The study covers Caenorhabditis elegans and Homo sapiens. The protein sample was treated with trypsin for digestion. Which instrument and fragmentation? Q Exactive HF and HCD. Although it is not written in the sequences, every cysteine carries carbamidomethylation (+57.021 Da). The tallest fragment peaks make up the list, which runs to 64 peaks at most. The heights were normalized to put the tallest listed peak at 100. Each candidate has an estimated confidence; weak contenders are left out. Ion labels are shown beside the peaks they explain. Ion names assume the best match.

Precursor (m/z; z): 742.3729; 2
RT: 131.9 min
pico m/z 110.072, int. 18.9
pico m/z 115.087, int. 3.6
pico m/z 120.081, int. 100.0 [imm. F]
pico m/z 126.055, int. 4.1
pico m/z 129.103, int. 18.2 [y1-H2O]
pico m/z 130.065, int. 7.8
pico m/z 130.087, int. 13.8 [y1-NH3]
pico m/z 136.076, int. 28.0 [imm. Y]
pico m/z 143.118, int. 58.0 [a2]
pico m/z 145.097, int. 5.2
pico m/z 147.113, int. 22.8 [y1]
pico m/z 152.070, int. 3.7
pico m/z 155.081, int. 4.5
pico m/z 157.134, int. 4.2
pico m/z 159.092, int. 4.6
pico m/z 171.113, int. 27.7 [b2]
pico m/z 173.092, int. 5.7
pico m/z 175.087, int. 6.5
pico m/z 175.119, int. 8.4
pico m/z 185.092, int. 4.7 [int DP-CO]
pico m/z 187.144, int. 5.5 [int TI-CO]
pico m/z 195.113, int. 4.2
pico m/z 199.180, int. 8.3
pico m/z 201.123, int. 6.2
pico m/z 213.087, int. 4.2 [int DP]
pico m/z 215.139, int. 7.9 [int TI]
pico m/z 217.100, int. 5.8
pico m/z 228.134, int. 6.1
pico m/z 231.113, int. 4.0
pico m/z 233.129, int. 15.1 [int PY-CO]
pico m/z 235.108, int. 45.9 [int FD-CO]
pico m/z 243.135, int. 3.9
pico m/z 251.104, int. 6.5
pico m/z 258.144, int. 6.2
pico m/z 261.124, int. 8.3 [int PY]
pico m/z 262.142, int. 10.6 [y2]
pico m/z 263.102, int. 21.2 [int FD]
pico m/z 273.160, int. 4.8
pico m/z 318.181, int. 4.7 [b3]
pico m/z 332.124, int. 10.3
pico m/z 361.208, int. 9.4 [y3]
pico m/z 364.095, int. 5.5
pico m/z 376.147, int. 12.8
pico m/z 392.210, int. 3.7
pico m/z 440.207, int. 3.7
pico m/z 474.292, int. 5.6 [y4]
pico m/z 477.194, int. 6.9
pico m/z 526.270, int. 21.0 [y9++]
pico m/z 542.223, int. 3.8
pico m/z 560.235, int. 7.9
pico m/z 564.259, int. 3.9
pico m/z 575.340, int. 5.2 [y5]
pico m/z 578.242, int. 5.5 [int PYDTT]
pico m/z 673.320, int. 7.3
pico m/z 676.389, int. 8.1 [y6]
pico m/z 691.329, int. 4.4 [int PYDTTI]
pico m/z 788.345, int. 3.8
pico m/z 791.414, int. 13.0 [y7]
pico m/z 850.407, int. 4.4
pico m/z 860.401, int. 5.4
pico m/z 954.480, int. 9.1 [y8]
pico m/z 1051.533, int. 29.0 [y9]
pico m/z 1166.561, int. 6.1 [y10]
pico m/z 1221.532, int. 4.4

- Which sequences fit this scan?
  GLFDPYDTTIVDK
ID confidence: high
Lower-ranked matches: none

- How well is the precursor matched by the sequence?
  The error is +4.7 ppm relative to the theoretical m/z of 742.3694.

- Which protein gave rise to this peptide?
  VAB-10A protein (G5EEC3, Caenorhabditis elegans), residues 2489 to 2501 (not unique: other genes encoding it, 1).